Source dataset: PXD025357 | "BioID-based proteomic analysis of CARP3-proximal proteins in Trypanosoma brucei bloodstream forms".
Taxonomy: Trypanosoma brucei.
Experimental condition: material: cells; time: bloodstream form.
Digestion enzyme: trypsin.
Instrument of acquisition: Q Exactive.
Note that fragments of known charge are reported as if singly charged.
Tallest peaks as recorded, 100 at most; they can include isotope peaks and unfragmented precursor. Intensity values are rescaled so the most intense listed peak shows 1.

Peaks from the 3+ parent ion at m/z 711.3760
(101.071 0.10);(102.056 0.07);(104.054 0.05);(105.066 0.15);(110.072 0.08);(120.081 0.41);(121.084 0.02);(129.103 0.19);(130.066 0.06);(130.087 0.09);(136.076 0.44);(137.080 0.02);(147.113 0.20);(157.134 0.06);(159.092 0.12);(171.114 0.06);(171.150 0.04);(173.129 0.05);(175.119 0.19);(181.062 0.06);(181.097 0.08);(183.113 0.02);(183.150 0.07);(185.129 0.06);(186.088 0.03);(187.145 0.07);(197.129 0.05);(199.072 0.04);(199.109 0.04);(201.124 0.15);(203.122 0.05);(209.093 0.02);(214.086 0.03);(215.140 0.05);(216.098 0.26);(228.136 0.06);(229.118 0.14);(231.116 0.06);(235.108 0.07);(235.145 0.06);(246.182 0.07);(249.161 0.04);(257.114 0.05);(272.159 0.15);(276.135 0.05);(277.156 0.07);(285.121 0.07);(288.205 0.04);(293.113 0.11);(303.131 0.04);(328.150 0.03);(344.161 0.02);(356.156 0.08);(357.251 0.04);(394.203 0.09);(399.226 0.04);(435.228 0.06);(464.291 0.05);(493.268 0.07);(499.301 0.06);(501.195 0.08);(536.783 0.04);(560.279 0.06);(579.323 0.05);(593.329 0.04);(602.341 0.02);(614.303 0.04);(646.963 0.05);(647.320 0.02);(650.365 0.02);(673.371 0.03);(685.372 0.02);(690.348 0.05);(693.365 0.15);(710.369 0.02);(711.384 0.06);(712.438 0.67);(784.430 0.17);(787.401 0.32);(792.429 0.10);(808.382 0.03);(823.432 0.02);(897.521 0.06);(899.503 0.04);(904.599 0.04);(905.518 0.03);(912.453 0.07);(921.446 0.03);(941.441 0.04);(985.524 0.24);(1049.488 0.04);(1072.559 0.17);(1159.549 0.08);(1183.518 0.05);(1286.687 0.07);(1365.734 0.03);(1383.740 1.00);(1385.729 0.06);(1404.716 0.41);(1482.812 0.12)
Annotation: immonium Q = 101.071 | immonium H = 110.072 | immonium Y = 136.076 | immonium Y isotope = 137.080 | y(1) = 175.119 | b(2)-NH3 = 199.072 | b(2) = 216.098 | SAL internal = 272.159 | b(3)-H2O = 285.121 | y(2) = 288.205 | b(3) = 303.131 | b(4)-H2O = 356.156 | PTLS internal = 399.226 | SALY internal = 435.228 | y(9) 2+ = 493.268 | y(10) 2+ = 536.783 | y(5) = 579.323 | y(11) 2+ = 593.329 | y(6) = 650.365 | y(15) 2+ = 823.432 | y(9) = 985.524 | y(10) = 1072.559 | y(12) = 1286.687 | y(13)-H2O = 1365.734 | y(13) = 1383.740 | y(14) = 1482.812
Ranked matches:
1. SQSALYVPTLSPTHAGYAIR - 99%
Mods: none | Monoisotopic mass: 2131.1062 Da | Mass error: -0.0 ppm | Bonds covered: 13 of 19 | Neutral mass: 2131.106 Da